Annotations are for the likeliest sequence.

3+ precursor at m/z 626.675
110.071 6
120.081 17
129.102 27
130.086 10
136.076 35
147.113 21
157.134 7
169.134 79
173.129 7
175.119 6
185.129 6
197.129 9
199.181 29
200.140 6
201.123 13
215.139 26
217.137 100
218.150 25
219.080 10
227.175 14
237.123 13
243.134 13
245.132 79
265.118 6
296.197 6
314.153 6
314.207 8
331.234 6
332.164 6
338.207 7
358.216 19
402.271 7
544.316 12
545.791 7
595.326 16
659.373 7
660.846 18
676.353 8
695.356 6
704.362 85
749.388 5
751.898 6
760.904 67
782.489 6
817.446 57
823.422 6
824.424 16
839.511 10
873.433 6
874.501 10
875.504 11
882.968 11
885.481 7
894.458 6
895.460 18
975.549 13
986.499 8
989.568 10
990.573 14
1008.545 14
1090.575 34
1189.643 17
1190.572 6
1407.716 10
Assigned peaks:
129.102 → y1-H2O
130.086 → y1-NH3
147.113 → y1
157.134 → internal-AI-CO
185.129 → internal-AI
199.181 → internal-IL-CO
200.140 → y2-H2O
201.123 → y2-NH3
217.137 → a2
218.150 → y2
219.080 → internal-SM
227.175 → internal-IL
245.132 → b2
314.153 → internal-LSM-H2O
314.207 → y3-NH3
331.234 → y3
332.164 → internal-LSM
358.216 → b3
402.271 → y4
545.791 → y10²⁺
595.326 → y11²⁺
659.373 → y6
660.846 → y12²⁺
695.356 → y13-H2O²⁺
704.362 → y13²⁺
751.898 → y14-H2O²⁺
760.904 → y14²⁺
817.446 → y15²⁺
874.501 → y8
875.504 → y8 iso1
882.968 → y16²⁺
975.549 → y9
986.499 → b9-H2O
1090.575 → y10
1189.643 → y11
1407.716 → y13
Putative IDs: {"LMILSMVDTSKQEAIAK": 0.99}
PTMs: none
Molecular formula: C81H144N20O26S2
Monoisotopic mass: 1877.0002 Da
From protein: 5-oxoprolinase subunit A (pxpA, A0AA86ANZ8)
Location: 141-157
Species: Sulfurospirillum multivorans
Stretches of unproven order: S10-K11, Q12-E13

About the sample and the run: Species in the dataset: Sulfurospirillum multivorans and Sulfurospirillum cavolei NBRC 109482. The sample: material: cells; extract: crude extract, short SDS gel cleanup. Proteins were subjected to digestion with trypsin. Spectra from Orbitrap Fusion, fragmentation method HCD.